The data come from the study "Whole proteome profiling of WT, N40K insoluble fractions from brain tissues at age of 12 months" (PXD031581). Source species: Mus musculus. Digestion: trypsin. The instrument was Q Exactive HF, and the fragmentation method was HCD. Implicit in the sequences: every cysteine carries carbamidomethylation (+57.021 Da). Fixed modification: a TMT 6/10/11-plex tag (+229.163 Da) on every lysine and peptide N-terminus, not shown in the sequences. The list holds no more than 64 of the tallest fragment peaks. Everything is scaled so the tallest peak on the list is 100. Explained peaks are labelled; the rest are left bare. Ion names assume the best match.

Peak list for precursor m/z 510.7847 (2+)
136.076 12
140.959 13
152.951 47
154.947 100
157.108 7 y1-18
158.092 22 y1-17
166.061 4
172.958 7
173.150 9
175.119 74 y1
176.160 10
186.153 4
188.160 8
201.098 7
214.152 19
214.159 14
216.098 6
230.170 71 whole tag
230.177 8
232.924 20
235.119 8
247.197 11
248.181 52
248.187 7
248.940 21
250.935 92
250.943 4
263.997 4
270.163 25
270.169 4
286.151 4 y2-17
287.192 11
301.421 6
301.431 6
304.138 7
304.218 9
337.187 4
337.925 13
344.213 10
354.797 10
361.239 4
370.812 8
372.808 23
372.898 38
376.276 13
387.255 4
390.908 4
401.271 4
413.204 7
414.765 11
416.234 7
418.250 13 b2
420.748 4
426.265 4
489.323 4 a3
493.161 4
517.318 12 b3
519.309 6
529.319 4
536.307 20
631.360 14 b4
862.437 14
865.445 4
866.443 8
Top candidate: TSVNSQR
Match confidence: fairly high, 90%
Modifications: only the fixed ones; Intensity explained: 22%; Cleavages seen: 4 of 6; Order not shown by the fragments: T1-S2, S5-Q6